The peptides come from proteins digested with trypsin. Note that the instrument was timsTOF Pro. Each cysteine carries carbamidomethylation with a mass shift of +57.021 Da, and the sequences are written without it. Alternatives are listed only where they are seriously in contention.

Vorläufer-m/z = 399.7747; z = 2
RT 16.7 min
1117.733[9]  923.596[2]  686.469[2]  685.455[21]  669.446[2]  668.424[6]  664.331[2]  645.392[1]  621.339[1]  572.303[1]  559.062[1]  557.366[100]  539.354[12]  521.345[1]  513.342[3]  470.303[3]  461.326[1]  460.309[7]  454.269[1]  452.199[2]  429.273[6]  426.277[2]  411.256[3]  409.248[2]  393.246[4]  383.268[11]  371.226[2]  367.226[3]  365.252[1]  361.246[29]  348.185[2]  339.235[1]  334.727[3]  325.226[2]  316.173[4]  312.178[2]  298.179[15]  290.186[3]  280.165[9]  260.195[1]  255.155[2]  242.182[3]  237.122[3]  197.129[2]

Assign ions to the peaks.
260.195 -> y2; 361.246 -> y3; 460.309 -> y4; 557.366 -> y5; 685.455 -> y6; 242.182 -> b2; 339.235 -> b3; 539.354 -> b5; 668.424 -> y6-NH3; 334.727 -> y6-NH3^2; 521.345 -> b5-H2O; 197.129 -> PV internal; 411.256 -> PVTL internal

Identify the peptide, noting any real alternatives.
IKPVTLK
Confidence: 99%

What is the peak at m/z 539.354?
The peak at m/z 539.354 comes from b5, that is, the first 5 residues (IKPVT), charge 1+.